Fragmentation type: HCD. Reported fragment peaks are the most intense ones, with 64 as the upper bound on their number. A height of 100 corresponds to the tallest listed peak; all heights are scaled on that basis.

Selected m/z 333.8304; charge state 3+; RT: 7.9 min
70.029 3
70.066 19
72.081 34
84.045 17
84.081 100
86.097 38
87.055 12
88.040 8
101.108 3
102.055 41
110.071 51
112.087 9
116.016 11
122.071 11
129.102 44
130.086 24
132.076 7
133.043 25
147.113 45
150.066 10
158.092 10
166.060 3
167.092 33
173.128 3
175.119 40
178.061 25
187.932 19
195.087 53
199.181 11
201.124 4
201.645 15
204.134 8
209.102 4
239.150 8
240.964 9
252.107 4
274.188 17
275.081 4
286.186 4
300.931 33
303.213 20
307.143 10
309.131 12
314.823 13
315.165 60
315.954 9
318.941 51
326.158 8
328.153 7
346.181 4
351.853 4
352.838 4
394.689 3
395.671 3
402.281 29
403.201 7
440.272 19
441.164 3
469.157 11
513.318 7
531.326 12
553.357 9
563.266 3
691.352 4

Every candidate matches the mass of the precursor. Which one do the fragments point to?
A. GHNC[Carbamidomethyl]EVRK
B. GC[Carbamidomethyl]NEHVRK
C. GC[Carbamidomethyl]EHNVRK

GHNC[Carbamidomethyl]EVRK, listed as A.

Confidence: very high
Peak identities:
84.08 → Imm-K-NH3
195.09 → b2
110.07 → Imm-H
147.11 → y1
129.10 → y1-H2O
102.06 → Imm-E
72.08 → Imm-V
167.09 → a2
402.28 → y3
133.04 → Imm-C(cam)
130.09 → y1-NH3
303.21 → y2
84.05 → Imm-E-H2O
201.65 → y3++
314.82 → y7+++
87.06 → Imm-N
309.13 → b3
531.33 → y4
469.16 → b4
112.09 → Imm-R-NH3
513.32 → y4-H2O
328.15 → prec-NH3+++
403.20 → y6++
346.18 → y5++
286.19 → y2-NH3
691.35 → y5
441.16 → a4
101.11 → Imm-K
394.69 → y6-NH3++